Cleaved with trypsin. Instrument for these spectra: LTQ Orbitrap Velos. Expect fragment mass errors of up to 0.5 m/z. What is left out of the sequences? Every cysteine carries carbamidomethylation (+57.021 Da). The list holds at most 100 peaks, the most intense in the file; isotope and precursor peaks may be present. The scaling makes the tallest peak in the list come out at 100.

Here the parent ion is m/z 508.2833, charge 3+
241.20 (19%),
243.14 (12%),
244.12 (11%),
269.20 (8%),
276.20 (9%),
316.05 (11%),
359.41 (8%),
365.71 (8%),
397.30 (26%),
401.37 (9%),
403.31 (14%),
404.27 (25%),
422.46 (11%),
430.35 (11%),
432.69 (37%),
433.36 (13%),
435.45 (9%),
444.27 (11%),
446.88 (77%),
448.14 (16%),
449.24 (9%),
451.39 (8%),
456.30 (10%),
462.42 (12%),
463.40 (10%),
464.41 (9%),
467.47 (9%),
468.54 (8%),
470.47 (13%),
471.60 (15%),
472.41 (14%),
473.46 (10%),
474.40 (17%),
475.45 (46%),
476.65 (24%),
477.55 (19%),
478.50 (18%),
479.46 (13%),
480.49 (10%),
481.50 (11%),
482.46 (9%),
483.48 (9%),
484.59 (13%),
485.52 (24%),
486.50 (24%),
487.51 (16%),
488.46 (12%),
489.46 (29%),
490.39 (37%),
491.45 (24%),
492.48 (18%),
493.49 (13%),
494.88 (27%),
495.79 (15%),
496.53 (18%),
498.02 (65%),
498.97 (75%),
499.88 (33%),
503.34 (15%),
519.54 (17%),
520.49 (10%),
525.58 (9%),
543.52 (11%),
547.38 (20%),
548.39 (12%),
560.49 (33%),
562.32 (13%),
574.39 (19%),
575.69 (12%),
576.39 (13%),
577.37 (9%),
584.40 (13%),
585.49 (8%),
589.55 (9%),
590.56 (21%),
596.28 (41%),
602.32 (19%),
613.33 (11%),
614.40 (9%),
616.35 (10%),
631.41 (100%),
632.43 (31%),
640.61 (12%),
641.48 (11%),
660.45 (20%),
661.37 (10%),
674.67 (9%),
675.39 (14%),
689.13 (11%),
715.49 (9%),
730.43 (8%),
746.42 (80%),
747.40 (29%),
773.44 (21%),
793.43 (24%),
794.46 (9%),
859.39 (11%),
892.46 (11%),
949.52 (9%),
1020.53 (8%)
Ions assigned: y2 (276.20), y7 2+ (365.71), b8 2+ (397.30), y8 2+ (401.37), y3 (404.27), b9 2+ (446.88), b10 2+ (475.45), y4 (503.34), b12 2+ (560.49), y5 (574.39), y6 (631.41), y6 M+1 (632.43), y7 (730.43), b8 (793.43), b8 M+1 (794.46), b9 (892.46), b10 (949.52), b11 (1020.53)
Top hit: LPVPAPM(ox)AVGAVQTR (confidence 0.99)
Intensity explained: 25%; Cleavages seen: 7 of 14; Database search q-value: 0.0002